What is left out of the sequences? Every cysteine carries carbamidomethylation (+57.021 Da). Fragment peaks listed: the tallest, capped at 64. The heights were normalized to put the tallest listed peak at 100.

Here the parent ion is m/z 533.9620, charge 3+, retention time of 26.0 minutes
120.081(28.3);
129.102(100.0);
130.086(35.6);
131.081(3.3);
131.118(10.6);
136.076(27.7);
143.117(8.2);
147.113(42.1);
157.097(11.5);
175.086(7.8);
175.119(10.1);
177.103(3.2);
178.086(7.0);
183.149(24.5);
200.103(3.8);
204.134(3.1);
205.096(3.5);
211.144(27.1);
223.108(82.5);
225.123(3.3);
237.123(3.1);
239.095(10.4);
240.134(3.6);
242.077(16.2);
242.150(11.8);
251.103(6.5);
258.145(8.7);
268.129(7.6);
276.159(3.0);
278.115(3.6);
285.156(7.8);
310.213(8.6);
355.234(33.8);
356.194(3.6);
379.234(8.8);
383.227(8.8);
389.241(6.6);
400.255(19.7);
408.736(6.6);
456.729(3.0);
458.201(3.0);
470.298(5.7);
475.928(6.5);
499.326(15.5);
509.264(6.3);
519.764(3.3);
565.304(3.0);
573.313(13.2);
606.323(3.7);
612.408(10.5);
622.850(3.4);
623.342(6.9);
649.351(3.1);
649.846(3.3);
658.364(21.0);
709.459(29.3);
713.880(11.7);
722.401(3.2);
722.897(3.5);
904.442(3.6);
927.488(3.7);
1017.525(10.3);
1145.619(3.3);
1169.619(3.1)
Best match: (+43.01)-LQAVKLERDDLEK (99%)
Mods: carbamylation on the N-terminus
Formula: C68H118N20O24
Precursor mass error: +0.9 ppm
Bonds covered: 9 of 12
Source protein: Spectrin alpha chain, erythrocytic 1 (SPTA1, P02549)
Neutral mass: 1598.864 Da
Order taken from the database: E7-D10
Fragment annotation: a1 129.102, y1-NH3 130.086, y1 147.113, b1 157.097, y2-H2O 258.145, b2-NH3 268.129, y2 276.159, b2 285.156, b3 356.194, y3 389.241, internal-VKLE 470.298, y8(2+) 509.264, y9(2+) 573.313, b10(2+) 606.323, y10(2+) 622.850, y11-H2O(2+) 649.351, y11-NH3(2+) 649.846, y11(2+) 658.364, y12-NH3(2+) 713.880, y12(2+) 722.401, y12(2+) M+1 722.897, y7 904.442, y8 1017.525, y9 1145.619

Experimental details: The origin of the sample is Homo sapiens. The sample: material: lung tissue; clinical group: adjacent non-tumor lung; method: label-free LC-MS/MS, Q Exactive, basic reversed-phase fractionation; fraction: bRPLC fraction 08. Enzyme: trypsin. Fragmentation was done with HCD.